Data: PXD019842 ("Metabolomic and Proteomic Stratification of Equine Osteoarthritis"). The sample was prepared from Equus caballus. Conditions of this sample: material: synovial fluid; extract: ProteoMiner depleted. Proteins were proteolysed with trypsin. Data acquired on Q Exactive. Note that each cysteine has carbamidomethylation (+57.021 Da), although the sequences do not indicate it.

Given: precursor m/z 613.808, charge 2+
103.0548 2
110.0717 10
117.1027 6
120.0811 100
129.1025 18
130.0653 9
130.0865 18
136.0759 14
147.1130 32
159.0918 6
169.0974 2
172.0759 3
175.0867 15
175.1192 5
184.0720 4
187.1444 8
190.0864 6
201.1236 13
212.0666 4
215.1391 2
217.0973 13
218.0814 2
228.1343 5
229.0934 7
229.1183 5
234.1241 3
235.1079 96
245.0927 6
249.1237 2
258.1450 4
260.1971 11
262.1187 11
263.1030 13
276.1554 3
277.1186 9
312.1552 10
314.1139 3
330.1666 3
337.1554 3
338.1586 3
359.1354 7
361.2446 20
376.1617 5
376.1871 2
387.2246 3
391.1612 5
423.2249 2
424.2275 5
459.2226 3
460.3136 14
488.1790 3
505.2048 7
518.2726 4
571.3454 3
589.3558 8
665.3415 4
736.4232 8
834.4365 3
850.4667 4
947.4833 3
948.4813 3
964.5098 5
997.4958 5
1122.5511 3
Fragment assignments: 147.1130 (y1 +K) | 260.1971 (y2 +I) | 361.2446 (y3 +T) | 460.3136 (y4 +V) | 589.3558 (y5 +E) | 736.4232 (y6 +F) | 850.4667 (y7 +N) | 964.5098 (y8 +N) | 263.1030 (b2 +DF) | 129.1025 (y1-H2O) | 130.0865 (y1-NH3) | 571.3454 (y5-H2O) | 947.4833 (y8-NH3) | 245.0927 (b2-H2O) | 359.1354 (b3-H2O) | 235.1079 (a2) | 187.1444 (TI-CO internal) | 201.1236 (VT internal) | 215.1391 (TI internal) | 229.0934 (NN internal) | 229.1183 (EV internal) | 234.1241 (FN-CO internal) | 249.1237 (FE-CO internal) | 262.1187 (FN internal) | 277.1186 (FE internal) | 312.1552 (EVT-H2O internal) | 330.1666 (EVT internal) | 376.1617 (FNN internal) | 376.1871 (FEV internal) | 391.1612 (NFE internal) | 505.2048 (NNFE internal) | 120.0811 (imm F) | 948.4813 (y8-NH3 M+1)
First choice: DFNNFEVTIK
Probability correct: 99%
PTMs: none; Elemental formula: C56H83N13O18; Matched intensity: 75%; Backbone bonds with an ion: 8 of 9; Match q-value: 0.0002; Protein: Complement C5 (C5, A0A9L0RMF3); Protein positions: 242-251; Protein's organism: Equus caballus; Residues the ladder does not order: D1-F2